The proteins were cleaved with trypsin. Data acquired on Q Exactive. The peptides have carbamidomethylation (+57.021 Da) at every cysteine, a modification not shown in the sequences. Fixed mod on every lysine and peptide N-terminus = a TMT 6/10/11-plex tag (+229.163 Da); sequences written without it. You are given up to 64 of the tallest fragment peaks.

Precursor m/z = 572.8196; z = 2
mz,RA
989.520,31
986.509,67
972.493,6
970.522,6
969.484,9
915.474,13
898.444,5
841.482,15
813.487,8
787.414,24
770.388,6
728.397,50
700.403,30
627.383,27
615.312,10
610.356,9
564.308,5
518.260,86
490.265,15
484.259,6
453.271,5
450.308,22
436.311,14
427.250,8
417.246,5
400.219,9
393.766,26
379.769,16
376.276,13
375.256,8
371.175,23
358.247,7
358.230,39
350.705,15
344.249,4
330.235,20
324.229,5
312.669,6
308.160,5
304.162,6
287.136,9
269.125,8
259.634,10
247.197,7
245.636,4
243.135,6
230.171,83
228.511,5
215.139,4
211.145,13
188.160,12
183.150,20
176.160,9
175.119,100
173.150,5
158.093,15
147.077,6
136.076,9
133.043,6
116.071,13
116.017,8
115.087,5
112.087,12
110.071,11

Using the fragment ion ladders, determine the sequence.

Precursor (2+) at m/z 572.8196: neutral mass 1143.625 Da.

y-ion ladder, read starting at the C-terminus, from H2O plus a proton (19.018):
y1 175.119: +156.101 = R
y2 304.162: +129.043 = E
y3 417.246: +113.084 = L/I
y5 627.383: +210.137 = perhaps L/I + P (order unknown)
y6 787.414: +160.031 = C(+57.02)
Spacing between the final y ion and MH+: 357.22 = Q with the terminal +229.16

The b series is read from the N-terminus and starts from a proton (1.007):
b1 358.230: +357.223 = Q with the terminal +229.16
b2 518.260: +160.030 = C(+57.02)
b3 615.312: +97.052 = P
b4 728.397: +113.085 = L/I
b5 841.482: +113.085 = L/I
b6 970.522: +129.040 = E
Delta (MH+ - H2O - last b): 156.10 = R

The sequence assigned to this spectrum is QCPIIER, and its computed mass is 1143.627 Da. The ladders do not distinguish L from I.

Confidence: 0.99
Annotated peaks: 112.087 R-17 immonium; 133.043 C(cam) immonium; 158.093 y1-17; 175.119 y1; 183.150 int(PI-28); 211.145 int(PI); 215.139 int(IE-28); 230.171 whole tag; 243.135 int(IE); 287.136 y2-17; 304.162 y2; 324.229 int(PII); 330.235 a1; 358.230 b1; 371.175 int(CPI); 400.219 y3-17; 417.246 y3; 453.271 int(PIIE); 484.259 int(CPII); 490.265 a2; 518.260 b2; 564.308 precursor-17^2+; 610.356 y5-17; 615.312 b3; 627.383 y5; 700.403 a4; 728.397 b4; 770.388 y6-17; 787.414 y6; 813.487 a5; 841.482 b5; 970.522 b6